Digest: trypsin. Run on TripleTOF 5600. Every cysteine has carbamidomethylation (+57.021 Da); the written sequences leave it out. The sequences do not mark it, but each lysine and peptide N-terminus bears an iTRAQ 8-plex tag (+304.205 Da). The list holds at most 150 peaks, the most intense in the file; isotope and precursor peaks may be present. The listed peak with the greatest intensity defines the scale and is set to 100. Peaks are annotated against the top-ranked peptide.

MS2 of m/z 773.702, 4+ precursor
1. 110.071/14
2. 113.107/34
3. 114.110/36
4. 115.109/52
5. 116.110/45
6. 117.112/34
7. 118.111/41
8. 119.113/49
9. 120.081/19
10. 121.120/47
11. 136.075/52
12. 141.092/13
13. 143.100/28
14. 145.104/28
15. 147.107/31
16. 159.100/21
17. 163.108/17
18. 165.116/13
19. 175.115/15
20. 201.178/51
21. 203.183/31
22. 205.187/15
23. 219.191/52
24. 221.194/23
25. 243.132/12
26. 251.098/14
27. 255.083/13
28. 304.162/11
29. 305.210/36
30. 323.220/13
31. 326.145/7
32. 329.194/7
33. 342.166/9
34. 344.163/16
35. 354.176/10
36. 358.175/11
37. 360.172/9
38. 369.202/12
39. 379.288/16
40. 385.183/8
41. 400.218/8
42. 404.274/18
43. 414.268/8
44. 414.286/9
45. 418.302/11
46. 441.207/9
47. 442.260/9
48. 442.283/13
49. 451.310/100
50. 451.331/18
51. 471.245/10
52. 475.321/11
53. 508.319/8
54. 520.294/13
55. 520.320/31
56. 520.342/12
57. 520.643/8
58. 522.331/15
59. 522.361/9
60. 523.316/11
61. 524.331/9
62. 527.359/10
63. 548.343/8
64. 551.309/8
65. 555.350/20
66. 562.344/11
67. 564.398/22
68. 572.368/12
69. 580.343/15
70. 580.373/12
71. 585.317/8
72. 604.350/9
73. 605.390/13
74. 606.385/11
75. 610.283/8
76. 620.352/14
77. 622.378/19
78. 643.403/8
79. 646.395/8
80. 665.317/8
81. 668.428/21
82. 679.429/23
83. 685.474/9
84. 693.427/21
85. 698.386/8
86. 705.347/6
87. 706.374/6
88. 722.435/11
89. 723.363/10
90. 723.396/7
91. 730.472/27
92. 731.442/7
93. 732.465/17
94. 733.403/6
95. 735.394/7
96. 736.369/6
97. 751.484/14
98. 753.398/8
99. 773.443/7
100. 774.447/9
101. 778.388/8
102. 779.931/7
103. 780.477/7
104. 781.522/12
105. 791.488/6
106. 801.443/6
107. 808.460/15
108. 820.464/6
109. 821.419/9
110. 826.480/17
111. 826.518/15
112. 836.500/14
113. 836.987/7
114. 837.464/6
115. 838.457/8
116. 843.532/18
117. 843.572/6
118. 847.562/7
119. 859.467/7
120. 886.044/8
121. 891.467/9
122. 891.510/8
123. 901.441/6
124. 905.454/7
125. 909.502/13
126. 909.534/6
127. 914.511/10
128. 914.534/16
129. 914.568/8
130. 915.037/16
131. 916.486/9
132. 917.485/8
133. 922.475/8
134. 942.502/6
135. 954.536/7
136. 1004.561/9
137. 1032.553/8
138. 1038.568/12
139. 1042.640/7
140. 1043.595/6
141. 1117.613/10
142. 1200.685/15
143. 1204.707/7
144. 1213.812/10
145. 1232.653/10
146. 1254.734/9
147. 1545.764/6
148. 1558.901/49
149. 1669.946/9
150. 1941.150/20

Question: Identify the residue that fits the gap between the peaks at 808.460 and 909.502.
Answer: The step is 101.042; threonine (T) has residue mass 101.048 and matches it.

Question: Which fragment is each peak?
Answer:
110.071 imm H
113.107 reporter
114.110 reporter
115.109 reporter
116.110 reporter
117.112 reporter
118.111 reporter
119.113 reporter
121.120 reporter
305.210 intact tag
414.268 a1
442.260 b1
451.310 y1
520.294 b8 3+
527.359 a2
555.350 b2
564.398 y2
668.428 b3
693.427 y3
722.435 b7 2+
781.522 b4
808.460 y4
836.500 b9 2+
886.044 b10 2+
891.510 y5-H2O
909.502 y5
914.534 b11 2+
915.037 b11 2+ iso1
1038.568 y6
1213.812 b5
1558.901 b8
1941.150 b12

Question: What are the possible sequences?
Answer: HLILKDDDIVGILETDEIK
Est. probability: 0.99
Runners-up: nothing close

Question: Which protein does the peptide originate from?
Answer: 20 kDa chaperonin, chloroplastic (Ahy_B03g065281, A0A445A189), residues 165 to 183 (other genes whose proteins hold it: 1).

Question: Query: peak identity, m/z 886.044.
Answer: The identity of the m/z 886.044 peak is b10 2+: the first 10 residues (HLILKDDDIV), charge 2+.

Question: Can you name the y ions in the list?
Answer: y1, y2, y3, y4, y5 and y6.